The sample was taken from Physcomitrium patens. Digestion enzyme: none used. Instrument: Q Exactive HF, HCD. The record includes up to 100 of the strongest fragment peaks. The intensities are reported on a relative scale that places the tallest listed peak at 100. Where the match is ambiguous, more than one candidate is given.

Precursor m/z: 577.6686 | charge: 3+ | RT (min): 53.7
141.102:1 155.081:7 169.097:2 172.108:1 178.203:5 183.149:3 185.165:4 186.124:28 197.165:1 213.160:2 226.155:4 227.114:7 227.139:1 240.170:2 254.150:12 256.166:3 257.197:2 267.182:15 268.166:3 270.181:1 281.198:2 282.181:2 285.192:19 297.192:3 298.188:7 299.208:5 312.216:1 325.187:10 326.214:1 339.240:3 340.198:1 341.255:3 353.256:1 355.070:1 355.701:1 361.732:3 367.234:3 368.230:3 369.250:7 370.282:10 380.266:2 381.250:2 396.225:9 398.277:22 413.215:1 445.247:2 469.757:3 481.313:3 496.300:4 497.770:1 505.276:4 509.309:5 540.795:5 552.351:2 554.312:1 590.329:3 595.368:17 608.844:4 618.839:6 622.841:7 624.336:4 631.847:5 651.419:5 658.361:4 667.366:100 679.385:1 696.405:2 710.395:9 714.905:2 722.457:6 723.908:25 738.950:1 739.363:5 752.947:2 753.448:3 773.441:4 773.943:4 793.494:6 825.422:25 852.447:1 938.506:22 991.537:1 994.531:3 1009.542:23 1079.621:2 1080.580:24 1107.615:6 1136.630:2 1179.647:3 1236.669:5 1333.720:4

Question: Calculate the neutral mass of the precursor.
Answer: Multiplying (m/z − 1.00728) by 3 gives a neutral mass of 1729.984 Da.

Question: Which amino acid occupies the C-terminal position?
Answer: It is alanine (A).

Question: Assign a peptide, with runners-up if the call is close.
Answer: GKVLPGVAALDDVRIHA (confidence 99%)

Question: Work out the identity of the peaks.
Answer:
  227.114 y2
  340.198 y3
  496.300 y4
  595.368 y5
  298.188 y5^2
  710.395 y6
  355.701 y6^2
  825.422 y7
  413.215 y7^2
  938.506 y8
  469.757 y8^2
  1009.542 y9
  505.276 y9^2
  1080.580 y10
  540.795 y10^2
  1179.647 y11
  590.329 y11^2
  1236.669 y12
  618.839 y12^2
  1333.720 y13
  667.366 y13^2
  723.908 y14^2
  773.441 y15^2
  186.124 b2
  285.192 b3
  398.277 b4
  552.351 b6
  651.419 b7
  326.214 b7^2
  722.457 b8
  361.732 b8^2
  793.494 b9
  1136.630 b12
  696.405 b14^2
  752.947 b15^2
  991.537 y9-18
  658.361 y13-18^2
  714.905 y14-18^2
  169.097 b2-17
  267.182 b3-18
  268.166 b3-17
  380.266 b4-18
  381.250 b4-17
  257.197 a3
  370.282 a4
  155.081 int(PG)
  185.165 int(VL-28)
  213.160 int(VL)
  254.150 int(PGV)
  256.166 int(AAL)
  325.187 int(PGVA)
  341.255 int(KVL)
  367.234 int(VLPG)
  396.225 int(PGVAA)
  509.309 int(PGVAAL)
  753.448 b15^2 13C
  773.943 y15^2 13C

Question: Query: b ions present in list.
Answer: b2, b3, b4, b6, b7, b8, b9, b12, b14 and b15.